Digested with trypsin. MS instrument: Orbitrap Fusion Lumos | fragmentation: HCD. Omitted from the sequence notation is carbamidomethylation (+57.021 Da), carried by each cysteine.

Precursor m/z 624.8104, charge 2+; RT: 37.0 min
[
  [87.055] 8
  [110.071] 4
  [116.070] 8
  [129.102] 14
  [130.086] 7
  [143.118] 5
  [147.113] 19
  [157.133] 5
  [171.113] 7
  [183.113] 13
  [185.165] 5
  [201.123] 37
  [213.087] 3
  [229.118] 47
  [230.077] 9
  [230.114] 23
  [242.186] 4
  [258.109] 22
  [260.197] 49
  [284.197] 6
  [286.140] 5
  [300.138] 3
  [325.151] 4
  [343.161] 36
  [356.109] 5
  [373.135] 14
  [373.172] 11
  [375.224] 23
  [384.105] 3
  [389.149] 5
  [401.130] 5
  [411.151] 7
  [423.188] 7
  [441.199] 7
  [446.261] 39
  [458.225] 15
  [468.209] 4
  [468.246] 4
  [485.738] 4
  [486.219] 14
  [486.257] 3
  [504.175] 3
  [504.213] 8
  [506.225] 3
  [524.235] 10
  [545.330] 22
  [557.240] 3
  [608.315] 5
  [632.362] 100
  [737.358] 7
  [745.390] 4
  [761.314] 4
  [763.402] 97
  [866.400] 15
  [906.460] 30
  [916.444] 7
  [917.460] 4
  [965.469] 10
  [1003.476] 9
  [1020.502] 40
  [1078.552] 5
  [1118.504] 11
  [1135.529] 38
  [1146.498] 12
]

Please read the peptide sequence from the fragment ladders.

The neutral mass calculated from the precursor m/z 624.8104 and charge 2+ is 1247.606 Da.

y ions, from the C-terminus, starting at water plus a proton (19.018):
y1 147.113: +128.095 = K
y2 260.197: +113.084 = L/I
y3 375.224: +115.027 = D
y4 446.261: +71.037 = A
y5 545.330: +99.069 = V
y? 906.460: +361.130 = a stretch of undetermined residues
y? 1020.502: +114.042 = N
y? 1135.529: +115.027 = D
From the final y ion to the whole peptide (MH+): 113.08 = L/I

b fragments, read from the N-terminus, starting with one proton (1.007):
b2 229.118: +228.111 = a gap (could be D + L/I, or E + V, or M + P, in either order)
b3 343.161: +114.043 = N

That gives LDN{361.130}VADLK; these steps do not settle the rest. Leu and Ile weigh the same, so both are written L.

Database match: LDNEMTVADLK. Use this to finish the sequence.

EMT accounts for the 361.130 gap (calc. 361.131).
The peptide's calculated mass is 1247.607 Da.

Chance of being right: 0.99
Ion assignments:
ion	m/z
y1	147.113
y2	260.197
y3	375.224
y4	446.261
y5	545.330
y8	906.460
y9	1020.502
y10	1135.529
b2	229.118
b3	343.161
y1-H2O	129.102
y1-NH3	130.086
y2-H2O	242.186
y9-NH3	1003.476
y10-NH3	1118.504
b3-H2O	325.151
a2	201.123
DN internal	230.077
VAD internal	286.140
imm. N	87.055
Apparently also in the isolation window: AVLVEEFTGQR [z=2] - b2 171.113, b3 284.197, y5 608.315, y6 737.358, y7 866.400, y8 965.469, y9 1078.552